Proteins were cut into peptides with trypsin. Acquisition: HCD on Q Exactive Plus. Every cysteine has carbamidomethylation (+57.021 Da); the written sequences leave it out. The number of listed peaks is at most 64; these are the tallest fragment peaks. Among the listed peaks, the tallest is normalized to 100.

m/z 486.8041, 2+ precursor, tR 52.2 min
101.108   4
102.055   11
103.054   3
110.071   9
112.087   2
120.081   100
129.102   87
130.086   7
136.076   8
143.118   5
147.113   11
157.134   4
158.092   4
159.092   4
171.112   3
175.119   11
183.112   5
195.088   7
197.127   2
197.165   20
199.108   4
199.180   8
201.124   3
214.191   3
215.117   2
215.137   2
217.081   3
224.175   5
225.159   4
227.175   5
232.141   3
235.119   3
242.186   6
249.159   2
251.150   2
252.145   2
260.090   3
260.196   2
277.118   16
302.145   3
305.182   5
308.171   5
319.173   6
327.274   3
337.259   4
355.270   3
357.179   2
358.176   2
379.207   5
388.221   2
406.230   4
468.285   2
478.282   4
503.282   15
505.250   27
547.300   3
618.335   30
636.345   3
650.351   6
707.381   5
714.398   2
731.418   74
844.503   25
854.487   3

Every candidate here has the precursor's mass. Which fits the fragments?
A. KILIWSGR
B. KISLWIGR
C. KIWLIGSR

A, sequence KILIWSGR.

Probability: 0.99
Annotation: {"y1 +R": 175.119, "y2 +G": 232.141, "y3 +S": 319.173, "y4 +W": 505.250, "y5 +I": 618.335, "y6 +L": 731.418, "y7 +I": 844.503, "b2 +KI": 242.186, "b3 +L": 355.270, "y1-NH3": 158.092, "y2-NH3": 215.117, "y3-NH3": 302.145, "y6-NH3": 714.398, "b2-H2O": 224.175, "b2-NH3": 225.159, "b3-H2O": 337.259, "a1": 101.108, "a2": 214.191, "a3": 327.274, "R-NH3 immonium": 112.087, "W immonium": 159.092}